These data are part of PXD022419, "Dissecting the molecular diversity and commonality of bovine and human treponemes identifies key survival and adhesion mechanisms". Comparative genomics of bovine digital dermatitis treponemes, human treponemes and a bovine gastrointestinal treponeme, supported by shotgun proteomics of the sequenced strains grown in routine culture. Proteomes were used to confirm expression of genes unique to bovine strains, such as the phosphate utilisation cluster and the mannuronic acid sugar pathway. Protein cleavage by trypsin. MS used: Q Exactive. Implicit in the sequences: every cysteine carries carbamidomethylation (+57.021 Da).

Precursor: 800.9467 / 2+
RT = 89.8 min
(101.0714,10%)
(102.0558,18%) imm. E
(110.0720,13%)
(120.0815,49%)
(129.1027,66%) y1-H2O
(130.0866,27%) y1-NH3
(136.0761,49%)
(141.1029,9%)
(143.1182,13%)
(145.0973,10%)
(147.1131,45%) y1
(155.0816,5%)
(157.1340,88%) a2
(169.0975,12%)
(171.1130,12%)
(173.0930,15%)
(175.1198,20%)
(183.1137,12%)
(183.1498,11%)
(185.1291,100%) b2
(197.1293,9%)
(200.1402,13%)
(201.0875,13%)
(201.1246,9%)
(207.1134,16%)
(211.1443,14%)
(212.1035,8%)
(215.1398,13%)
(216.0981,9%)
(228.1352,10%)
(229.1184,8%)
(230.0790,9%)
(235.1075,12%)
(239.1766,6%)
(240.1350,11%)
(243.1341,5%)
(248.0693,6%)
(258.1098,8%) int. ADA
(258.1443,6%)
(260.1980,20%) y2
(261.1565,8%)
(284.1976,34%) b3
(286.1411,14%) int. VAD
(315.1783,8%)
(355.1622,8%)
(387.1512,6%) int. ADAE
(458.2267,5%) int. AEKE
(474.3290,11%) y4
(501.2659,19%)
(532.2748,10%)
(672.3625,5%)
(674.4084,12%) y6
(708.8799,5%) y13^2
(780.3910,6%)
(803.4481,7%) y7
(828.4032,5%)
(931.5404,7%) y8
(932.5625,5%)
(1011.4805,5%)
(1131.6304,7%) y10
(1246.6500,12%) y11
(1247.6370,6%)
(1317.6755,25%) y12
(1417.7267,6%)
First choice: AIVADAEKEAETLLK
Confidence in the match: secure
Molecular formula: C70H121N17O25; Theoretical neutral mass: 1599.8720 Da; Precursor error: +4.3 ppm; Matched intensity: 51%; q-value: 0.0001; From protein: V-type proton ATPase subunit E (HMPREF9195_00221, A0AA87NSX1); Residues: 37-51